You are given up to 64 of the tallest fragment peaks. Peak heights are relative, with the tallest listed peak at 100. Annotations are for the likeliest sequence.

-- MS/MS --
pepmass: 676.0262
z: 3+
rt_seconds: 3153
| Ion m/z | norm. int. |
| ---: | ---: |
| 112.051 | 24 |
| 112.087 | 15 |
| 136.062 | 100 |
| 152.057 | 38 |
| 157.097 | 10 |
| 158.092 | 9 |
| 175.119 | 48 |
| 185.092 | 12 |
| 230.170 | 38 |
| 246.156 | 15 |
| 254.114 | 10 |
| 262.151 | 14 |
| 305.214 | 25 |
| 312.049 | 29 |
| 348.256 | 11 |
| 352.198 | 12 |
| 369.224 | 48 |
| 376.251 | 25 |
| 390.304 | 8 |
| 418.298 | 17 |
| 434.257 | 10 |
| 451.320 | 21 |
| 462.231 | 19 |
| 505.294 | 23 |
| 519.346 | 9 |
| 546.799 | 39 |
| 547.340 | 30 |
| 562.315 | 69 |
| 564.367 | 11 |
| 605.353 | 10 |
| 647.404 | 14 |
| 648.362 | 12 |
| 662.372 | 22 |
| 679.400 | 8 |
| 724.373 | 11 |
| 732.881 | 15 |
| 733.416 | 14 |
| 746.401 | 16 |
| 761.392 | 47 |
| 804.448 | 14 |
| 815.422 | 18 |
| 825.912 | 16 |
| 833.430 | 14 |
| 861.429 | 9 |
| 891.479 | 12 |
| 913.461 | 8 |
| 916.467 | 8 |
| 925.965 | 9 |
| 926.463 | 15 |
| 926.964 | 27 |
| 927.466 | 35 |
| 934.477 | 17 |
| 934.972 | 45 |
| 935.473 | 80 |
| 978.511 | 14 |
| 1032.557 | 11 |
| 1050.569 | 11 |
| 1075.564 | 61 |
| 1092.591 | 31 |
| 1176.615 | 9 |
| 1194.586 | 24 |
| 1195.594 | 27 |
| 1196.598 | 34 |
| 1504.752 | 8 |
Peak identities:
  562.315 b3
  1075.564 y11-17
  369.224 y3
  175.119 y1
  761.392 y16^2+
  546.799 y11^2+
  1092.591 y11
  376.251 b1
  305.214 tag ion
  505.294 b2
  662.372 y6-17
  815.422 b6-18
  934.477 b7
  746.401 b5
  825.912 y17^2+
  112.087 imm(R-17)
  732.881 y15^2+
  833.430 b6
  978.511 y10-17
  804.448 y8-17
  733.416 y7-17
  891.479 y9-17
  185.092 int. PS
  352.198 y3-17
  348.256 a1
  724.373 y15-17^2+
  157.097 int. PS-28
  605.353 y5-17
  1176.615 y12-17
  158.092 y1-17
  916.467 b7-18
  1504.752 y16-17
  679.400 y6
Match: [TMTpro]-AEGPSSTPSSAAGPRPPR
Confidence: very high, 99%
Lower-ranked matches: none close
PTMs: a TMTpro tag on the N-terminus
Molecular formula: C79[13C]7H141N25[15N]2O29
Calculated mass: 2025.0564 Da
Explained intensity: 49%
Bond coverage: 9 of 17
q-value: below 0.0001
From protein: Zinc finger protein 580 (ZNF580, Q9UK33)
Position in protein: 32-49

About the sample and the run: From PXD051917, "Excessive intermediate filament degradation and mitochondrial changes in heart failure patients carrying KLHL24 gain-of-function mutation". Source organism: Homo sapiens. Proteins were proteolysed with trypsin. Note that the data were acquired on Orbitrap Exploris 480 with HCD fragmentation.